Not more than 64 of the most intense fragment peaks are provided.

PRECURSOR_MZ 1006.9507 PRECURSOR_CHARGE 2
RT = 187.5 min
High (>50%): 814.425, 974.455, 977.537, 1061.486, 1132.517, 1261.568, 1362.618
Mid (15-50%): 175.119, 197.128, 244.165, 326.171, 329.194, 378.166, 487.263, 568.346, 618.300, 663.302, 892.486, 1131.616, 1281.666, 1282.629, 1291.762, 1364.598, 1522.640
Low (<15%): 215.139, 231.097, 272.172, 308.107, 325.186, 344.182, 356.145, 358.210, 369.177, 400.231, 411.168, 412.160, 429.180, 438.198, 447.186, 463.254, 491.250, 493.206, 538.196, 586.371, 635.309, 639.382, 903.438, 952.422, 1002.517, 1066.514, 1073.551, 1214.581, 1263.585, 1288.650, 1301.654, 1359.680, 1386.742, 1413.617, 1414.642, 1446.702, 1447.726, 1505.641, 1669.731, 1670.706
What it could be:
1. ITEFC[Carbamidomethyl]TEASC[Carbamidomethyl]PVMSAGPR: 99%
Chemical formula: C83H133N23O29S3; Precursor mass error: +3.3 ppm; Cleavages seen: 15 of 17; Protein: MOB kinase activator 1A (MOB1A, Q9H8S9); Protein positions: 75-92; Species: Homo sapiens
Peak identities:
814.425 → y(8)+
1061.486 → y(10)+
1132.517 → y(11)+
1362.618 → y(13)+
974.455 → y(9)+
1261.568 → y(12)+
1522.640 → y(14)+
487.263 → y(5)+
618.300 → y(6)+
326.171 → b(3)-H2O+
197.128 → b(2)-H2O+
329.194 → y(3)+
378.166 → internal TEF
175.119 → y(1)+
231.097 → internal TE
344.182 → b(3)+
215.139 → b(2)+
308.107 → internal FC[Carbamidomethyl]
400.231 → y(4)+
272.172 → y(2)+
463.254 → a(4)+
491.250 → b(4)+
538.196 → internal TEFC[Carbamidomethyl]

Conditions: The biological source of the sample is Homo sapiens. The sample: material: peripheral blood mononuclear cell nuclear extract; treatment: none (nuclear proteome); extract: nuclear extract, FASP digest; method: label-free, SAX fractionation; fraction: SAX pH 11. Fragmentation by HCD.